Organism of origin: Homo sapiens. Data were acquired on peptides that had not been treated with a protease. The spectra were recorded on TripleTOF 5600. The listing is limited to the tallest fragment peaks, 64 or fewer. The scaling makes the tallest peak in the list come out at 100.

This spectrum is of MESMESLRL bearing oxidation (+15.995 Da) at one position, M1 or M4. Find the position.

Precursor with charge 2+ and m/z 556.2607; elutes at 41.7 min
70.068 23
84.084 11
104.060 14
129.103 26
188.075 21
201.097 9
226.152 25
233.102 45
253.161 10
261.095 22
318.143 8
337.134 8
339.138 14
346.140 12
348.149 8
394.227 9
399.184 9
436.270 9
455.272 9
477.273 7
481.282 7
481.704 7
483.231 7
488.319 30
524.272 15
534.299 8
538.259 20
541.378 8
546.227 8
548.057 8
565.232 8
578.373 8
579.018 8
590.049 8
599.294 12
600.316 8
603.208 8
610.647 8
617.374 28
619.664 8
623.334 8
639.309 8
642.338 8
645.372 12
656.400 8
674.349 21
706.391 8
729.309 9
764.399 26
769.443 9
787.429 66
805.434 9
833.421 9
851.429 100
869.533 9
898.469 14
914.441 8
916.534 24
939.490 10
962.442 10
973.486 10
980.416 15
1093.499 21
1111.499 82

The site that agrees with b2 at 261.095, y6 at 764.399 and y7 at 851.429 is M4 and not M1. site: M4 | peptide: MESM[Oxidation]ESLRL.

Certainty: 99%
Labelled peaks: y4 = 488.319; y6 = 764.399; y7 = 851.429; b2 = 261.095; b8 = 980.416; y7-CH4SO = 787.429; y7-H2O = 833.421; b8-H2O++ = 481.704